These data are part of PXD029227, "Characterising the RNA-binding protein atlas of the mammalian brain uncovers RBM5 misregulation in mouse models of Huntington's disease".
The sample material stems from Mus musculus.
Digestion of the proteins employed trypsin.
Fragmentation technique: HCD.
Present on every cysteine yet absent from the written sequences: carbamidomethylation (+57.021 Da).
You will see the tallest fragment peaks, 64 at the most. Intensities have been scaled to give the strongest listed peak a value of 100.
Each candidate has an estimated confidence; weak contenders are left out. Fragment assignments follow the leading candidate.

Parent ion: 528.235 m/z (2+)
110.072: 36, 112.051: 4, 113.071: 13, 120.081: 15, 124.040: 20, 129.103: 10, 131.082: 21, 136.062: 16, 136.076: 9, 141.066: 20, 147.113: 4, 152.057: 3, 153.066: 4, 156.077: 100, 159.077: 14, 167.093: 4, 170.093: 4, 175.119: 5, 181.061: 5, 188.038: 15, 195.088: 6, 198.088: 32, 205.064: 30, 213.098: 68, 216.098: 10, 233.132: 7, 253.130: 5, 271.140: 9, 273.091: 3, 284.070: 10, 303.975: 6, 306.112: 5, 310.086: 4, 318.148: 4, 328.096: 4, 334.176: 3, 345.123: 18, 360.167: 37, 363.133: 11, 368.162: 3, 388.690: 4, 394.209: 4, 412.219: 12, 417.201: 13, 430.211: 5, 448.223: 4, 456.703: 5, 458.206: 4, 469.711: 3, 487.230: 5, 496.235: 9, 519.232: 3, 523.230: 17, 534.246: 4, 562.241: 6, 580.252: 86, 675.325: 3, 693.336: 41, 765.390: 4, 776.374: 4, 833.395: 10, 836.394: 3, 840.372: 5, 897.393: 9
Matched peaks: {"156.077": "y1", "213.098": "y2", "360.167": "y3", "523.230": "y4", "580.252": "y5", "693.336": "y6", "840.372": "y7", "897.393": "y8", "159.077": "b2", "216.098": "b3", "363.133": "b4", "195.088": "y2-H2O", "776.374": "y7-CH4SO", "833.395": "y8-CH4SO", "141.066": "b2-H2O", "198.088": "b3-H2O", "345.123": "b4-H2O", "412.219": "b5-CH4SO", "458.206": "b5-H2O", "836.394": "b9-CH4SO", "131.082": "a2", "496.235": "p-CH4SO 2+", "519.232": "p-H2O 2+", "205.064": "internal GM(ox)", "306.112": "internal TGM(ox)", "318.148": "internal GM(ox)I", "334.176": "internal IGY", "368.162": "internal GYF", "110.072": "imm. H", "120.081": "imm. F", "136.076": "imm. Y"}
Leading candidate: GTGM(ox)IGYFGH - 0.99
Modifications: oxidation on M4
Monoisotopic mass: 1054.4542 Da
Matched intensity: 75%
Cleavages seen: 8 of 9
From protein: Purine-rich element-binding protein gamma (Purg, Q8R4E6)
Residues: 208-217
Measured neutral mass: 1054.455 Da
Residues whose order the peaks leave open: G1-T2